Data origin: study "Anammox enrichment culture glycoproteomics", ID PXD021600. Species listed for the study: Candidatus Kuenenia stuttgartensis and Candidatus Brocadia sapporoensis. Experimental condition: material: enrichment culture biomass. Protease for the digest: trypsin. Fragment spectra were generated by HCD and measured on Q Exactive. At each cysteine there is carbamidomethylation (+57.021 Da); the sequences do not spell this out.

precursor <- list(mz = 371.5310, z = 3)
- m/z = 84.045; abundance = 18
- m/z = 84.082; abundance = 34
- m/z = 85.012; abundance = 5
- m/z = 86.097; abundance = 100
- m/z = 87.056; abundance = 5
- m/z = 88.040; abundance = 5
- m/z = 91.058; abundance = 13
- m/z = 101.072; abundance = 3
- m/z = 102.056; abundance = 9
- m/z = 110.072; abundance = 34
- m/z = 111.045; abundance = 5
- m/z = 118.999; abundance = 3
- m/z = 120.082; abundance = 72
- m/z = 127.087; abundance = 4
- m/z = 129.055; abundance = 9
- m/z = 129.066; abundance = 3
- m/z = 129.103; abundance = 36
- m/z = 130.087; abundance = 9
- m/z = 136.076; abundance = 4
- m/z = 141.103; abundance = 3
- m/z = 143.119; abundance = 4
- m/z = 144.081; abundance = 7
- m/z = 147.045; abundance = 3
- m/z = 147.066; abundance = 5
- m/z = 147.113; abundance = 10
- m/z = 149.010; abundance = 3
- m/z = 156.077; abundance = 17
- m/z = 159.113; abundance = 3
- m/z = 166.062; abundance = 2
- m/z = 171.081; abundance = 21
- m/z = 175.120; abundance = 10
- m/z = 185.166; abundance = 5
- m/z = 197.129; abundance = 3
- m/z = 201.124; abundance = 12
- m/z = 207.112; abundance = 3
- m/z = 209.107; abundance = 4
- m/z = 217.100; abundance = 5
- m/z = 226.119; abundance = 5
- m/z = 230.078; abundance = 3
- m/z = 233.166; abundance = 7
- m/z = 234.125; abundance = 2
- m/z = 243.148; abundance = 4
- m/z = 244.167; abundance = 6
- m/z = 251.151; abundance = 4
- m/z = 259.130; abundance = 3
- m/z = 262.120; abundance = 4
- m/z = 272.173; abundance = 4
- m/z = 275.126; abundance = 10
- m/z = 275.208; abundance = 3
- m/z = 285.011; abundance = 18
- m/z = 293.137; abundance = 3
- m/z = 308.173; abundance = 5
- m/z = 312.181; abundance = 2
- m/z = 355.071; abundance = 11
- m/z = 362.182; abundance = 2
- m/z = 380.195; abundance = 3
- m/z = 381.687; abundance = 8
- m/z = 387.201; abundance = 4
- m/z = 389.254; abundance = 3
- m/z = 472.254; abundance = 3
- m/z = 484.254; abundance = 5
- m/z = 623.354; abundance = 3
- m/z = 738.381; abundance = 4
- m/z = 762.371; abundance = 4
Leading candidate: LFNDSFNKK, firm
Modifications: none
Chemical formula: C51H77N13O15
Mass error: +4.5 ppm
Intensity explained: 48%
Source protein: TIGR04255 family protein (KsCSTR_32790, Q1Q4L7)
Position in protein: 240-248
Taxon: Kuenenia stuttgartiensis
Precursor neutral mass: 1111.571 Da
Order not fixed by the main ion series: L1-N3, S5-F6
Fragment matches: imm(L/I) at 86.097, imm(F) at 120.082, y1-H2O at 129.103, imm(K-NH3) at 84.082, y1 at 147.113, y1-NH3 at 130.087, a2 at 233.166, imm(N) at 87.056, imm(D) at 88.040, b2-H2O at 243.148, y6 at 738.381, y5 at 623.354, y2 at 275.208, y3 at 389.254, y5 2+ at 312.181